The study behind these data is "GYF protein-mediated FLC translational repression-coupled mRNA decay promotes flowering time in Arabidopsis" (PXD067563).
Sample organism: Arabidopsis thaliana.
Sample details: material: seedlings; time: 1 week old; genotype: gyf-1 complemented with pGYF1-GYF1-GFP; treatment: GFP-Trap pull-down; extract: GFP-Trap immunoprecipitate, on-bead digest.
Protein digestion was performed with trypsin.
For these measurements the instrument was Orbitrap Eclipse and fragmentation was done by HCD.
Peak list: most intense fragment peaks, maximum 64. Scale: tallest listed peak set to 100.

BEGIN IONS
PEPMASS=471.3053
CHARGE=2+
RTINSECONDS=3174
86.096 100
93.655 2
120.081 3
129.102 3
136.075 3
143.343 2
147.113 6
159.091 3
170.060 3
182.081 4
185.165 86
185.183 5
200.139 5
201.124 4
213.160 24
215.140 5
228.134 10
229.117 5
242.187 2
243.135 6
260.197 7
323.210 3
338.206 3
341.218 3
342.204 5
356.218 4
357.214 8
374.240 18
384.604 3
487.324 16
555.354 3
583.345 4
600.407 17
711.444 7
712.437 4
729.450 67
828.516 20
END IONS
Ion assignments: y_1 +K at 147.113, y_2 +L at 260.197, y_3 +N at 374.240, y_4 +L at 487.324, y_5 +I at 600.407, y_6 +E at 729.450, y_7 +V at 828.516, b_2 +IV at 213.160, b_3 +E at 342.204, y_1-H2O at 129.102, y_2-H2O at 242.187, y_3-NH3 at 357.214, y_6-H2O at 711.444, a_2 at 185.165, int. LN-CO at 200.139, int. VE-CO at 201.124, int. EI-CO at 215.140, int. LN at 228.134, int. VE at 229.117, int. EI at 243.135, int. EIL-H2O at 338.206, int. ILN at 341.218, int. EIL at 356.218, immonium L/I at 86.096
Sequence: IVEILNLK
Est. probability: 99%
Molecular formula: C44H80N10O12; Error: +0.3 ppm; Intensity explained: 91%; Cleavages seen: 7 of 7; Residues the ladder does not order: none